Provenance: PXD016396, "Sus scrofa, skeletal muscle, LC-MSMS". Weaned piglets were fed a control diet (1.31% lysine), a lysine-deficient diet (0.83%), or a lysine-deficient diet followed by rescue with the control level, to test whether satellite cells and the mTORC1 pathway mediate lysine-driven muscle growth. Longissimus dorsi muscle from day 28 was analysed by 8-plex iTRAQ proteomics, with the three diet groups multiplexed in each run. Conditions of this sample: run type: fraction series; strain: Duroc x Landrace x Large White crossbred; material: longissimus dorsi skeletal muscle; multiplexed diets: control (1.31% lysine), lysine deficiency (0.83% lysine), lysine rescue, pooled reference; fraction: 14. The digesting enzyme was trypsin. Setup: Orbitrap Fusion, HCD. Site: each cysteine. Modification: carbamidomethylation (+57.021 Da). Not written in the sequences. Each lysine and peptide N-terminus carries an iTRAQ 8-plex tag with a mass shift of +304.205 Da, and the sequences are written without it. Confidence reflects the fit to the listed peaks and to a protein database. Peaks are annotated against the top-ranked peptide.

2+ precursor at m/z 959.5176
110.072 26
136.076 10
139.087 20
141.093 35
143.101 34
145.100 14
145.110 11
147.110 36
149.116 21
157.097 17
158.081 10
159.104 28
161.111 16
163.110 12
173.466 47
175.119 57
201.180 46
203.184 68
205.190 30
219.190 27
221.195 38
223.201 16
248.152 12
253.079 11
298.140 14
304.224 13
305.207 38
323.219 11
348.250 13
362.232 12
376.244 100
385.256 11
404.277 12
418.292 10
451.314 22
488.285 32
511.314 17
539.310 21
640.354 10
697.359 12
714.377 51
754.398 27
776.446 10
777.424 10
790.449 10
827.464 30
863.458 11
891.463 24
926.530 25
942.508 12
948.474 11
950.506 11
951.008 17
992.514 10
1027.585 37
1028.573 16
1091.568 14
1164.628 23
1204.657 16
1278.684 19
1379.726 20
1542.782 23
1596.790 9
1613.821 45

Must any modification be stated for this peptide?
No, none.

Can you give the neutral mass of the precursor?
The expression (m/z − 1.00728) × 2 evaluates to 1917.021 Da.

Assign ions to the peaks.
y(1) 175.119
y(4) 488.285
y(6) 714.377
y(7) 827.464
y(8) 926.530
y(9) 1027.585
y(10) 1164.628
y(11) 1278.684
y(12) 1379.726
y(13) 1542.782
b(1) 376.244
b(2) 539.310
b(3) 640.354
b(4) 754.398
b(5) 891.463
b(6) 992.514
b(7) 1091.568
b(8) 1204.657
y(6)-NH3 697.359
b(13)-H2O++ 863.458
a(1) 348.250
a(2) 511.314
precursor-H2O++ 950.506
precursor-NH3++ 951.008
int(PEA) 298.140
imm H 110.072
imm Y 136.076

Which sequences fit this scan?
AYTNHTVLPEALER
Estimated confidence: near certain, 99%

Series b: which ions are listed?
b1, b2, b3, b4, b5, b6, b7 and b8.

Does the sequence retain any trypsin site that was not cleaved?
Zero.

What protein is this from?
Glycogen phosphorylase, muscle form (PYGM, P00489, Oryctolagus cuniculus), residues 374 to 387; number of other genes with the same peptide: 42.